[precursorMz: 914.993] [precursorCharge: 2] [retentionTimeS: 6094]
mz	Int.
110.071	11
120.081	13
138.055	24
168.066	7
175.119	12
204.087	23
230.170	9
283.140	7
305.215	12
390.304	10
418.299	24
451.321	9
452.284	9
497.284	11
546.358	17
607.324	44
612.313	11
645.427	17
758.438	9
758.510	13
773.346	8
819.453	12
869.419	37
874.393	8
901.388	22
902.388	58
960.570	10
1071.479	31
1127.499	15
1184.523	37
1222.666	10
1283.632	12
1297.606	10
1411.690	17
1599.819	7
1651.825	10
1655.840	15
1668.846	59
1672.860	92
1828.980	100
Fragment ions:
1828.980  prec
607.324  y5
869.419  y7
1071.479  y9
418.299  b1
546.358  b2
1411.690  y12
645.427  b3
120.081  immonium F
758.510  b4
305.215  tag ion
1283.632  y11
175.119  y1
1222.666  b8
390.304  a1
960.570  b6
Ranked matches:
  [TMTpro]-LQVISDFDMTLSR | 0.99
Modifications: a TMTpro tag on the N-terminus; Formula: C74[13C]7H134N18[15N]2O25S; Monoisotopic mass: 1827.9725 Da; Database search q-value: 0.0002; Stretches of unproven order: S5-D6, F7-D8, M9-S12

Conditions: Sample source (organism): Rattus norvegicus. Experimental condition: material: hippocampus; time: young adult (8 weeks old at start); tmt mix: ethanol gavage and water gavage rats; fraction: 7. The enzyme used for digestion was trypsin. Analysis was carried out on Q Exactive HF.